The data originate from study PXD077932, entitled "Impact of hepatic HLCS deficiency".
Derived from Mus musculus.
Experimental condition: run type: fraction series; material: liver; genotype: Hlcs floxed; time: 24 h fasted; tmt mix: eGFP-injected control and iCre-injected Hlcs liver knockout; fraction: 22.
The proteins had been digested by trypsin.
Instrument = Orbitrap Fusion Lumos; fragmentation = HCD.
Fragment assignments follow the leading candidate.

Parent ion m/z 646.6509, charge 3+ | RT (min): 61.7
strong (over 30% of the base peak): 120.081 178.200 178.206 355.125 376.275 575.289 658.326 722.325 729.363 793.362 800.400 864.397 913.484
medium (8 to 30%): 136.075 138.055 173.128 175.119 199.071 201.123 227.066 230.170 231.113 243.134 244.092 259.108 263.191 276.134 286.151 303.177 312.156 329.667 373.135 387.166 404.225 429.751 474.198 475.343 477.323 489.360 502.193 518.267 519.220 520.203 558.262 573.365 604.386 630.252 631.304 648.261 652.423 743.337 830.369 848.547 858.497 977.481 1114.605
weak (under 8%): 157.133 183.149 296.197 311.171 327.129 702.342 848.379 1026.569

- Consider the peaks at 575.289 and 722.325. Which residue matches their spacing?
  A gap of 147.036 fits methionine (M) with oxidation, residue mass 147.035.

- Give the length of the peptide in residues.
  The peptide is 17 residues long.

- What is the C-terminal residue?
  That is arginine (R).

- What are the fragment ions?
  {"120.081": "imm(F)", "175.119": "y1", "227.066": "b2-18", "286.151": "y2-17", "303.177": "y2", "355.125": "b3-18", "373.135": "b3", "404.225": "y3", "502.193": "b4-18", "518.267": "y4", "519.220": "DQFQ internal", "520.203": "b4", "558.262": "y5-17", "575.289": "y5", "630.252": "b5-18", "648.261": "b5", "658.326": "y6-64", "722.325": "y6", "729.363": "y7-64", "743.337": "b6-18", "793.362": "y7", "800.400": "y8-64", "830.369": "b7-18", "848.379": "b7", "864.397": "y8", "913.484": "y9-64", "977.481": "y9", "1026.569": "y10-64"}

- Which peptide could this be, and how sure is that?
  EDQFQLSLLAAM[Oxidation]GNTQR
Match probability: 99%
Could also be: nothing close

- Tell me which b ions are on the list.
  b3, b4, b5 and b7.

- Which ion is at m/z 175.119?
  The ion at m/z 175.119 is y1, corresponding to the last residue (R), charge 1+.

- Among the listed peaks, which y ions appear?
  y1, y2, y3, y4, y5, y6, y7, y8 and y9.